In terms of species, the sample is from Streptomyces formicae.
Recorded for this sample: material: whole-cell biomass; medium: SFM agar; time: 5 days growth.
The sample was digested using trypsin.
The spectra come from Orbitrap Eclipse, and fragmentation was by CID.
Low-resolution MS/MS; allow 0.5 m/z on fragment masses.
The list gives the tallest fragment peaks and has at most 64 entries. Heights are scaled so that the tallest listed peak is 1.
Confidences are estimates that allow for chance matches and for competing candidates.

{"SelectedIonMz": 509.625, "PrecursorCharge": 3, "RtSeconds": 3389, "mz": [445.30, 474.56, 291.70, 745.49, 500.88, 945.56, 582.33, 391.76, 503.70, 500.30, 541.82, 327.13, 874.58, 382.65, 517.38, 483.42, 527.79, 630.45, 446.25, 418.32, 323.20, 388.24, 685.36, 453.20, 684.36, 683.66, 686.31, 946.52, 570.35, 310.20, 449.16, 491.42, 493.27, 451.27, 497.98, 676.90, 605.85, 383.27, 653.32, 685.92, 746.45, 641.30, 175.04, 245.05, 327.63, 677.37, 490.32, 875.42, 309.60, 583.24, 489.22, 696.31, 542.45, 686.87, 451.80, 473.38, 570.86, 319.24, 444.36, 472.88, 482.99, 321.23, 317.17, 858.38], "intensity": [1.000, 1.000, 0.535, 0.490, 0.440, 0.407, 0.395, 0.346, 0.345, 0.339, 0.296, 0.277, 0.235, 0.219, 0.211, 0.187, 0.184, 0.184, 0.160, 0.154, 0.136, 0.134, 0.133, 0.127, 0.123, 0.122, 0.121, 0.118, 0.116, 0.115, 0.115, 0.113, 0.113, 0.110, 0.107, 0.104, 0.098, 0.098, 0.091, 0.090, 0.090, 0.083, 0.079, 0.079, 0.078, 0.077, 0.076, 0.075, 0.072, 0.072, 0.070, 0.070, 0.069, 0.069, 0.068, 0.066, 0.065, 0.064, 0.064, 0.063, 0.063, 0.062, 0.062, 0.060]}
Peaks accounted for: y1 +R at 175.04, y3 +AA at 317.17, y4 +A at 388.24, y5 +G at 445.30, y6 +H at 582.33, y6 2+ at 291.70, y7 +A at 653.32, y7 2+ at 327.13, y8 2+ +E at 391.76, y9 2+ +D at 449.16, b1 +[TMTpro]-I at 418.32, b2 +V at 517.38, b3 +L at 630.45, b4 +D at 745.49, b5 +E at 874.58, b6 +A at 945.56, b6 2+ at 473.38, b7 2+ +H at 541.82, b8 2+ +G at 570.35, b9 2+ +A at 605.85, b10 2+ +A at 641.30, b11 2+ +A at 676.90, precursor-H2O 3+ at 503.70, y5 13C at 446.25, y6 13C at 583.24, b4 13C at 746.45, b5 13C at 875.42, b6 13C at 946.52
Interpretation: [TMTpro]-IVLDEAHGAAAR, 99%
Modified residues: a TMTpro tag on the N-terminus; Matched intensity: 56%; Cleavages seen: 11 of 11; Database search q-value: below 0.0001; Protein match: Phosphoglucosamine mutase (glmM, A0A291QEC1); Location: 182-193; Organism: Streptomyces formicae; Neutral mass: 1525.853 Da; Stretches of unproven order: none